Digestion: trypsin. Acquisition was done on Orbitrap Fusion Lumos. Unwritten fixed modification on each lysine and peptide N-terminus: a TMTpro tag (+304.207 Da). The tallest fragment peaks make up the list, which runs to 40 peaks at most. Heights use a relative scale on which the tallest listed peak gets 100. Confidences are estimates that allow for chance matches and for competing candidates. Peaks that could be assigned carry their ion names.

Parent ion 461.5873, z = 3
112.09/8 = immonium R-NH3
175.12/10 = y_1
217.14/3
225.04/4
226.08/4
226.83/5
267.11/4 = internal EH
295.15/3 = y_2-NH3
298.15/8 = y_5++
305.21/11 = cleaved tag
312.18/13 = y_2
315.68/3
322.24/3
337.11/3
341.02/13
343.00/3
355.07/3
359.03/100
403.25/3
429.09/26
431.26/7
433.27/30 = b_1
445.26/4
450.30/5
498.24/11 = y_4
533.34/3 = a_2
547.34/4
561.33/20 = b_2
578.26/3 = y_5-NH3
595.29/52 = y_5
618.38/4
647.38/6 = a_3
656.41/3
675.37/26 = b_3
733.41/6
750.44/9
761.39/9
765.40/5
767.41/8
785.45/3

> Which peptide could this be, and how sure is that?
QQNLPGEHR
Confidence in the match: 99%
Runners-up: nothing close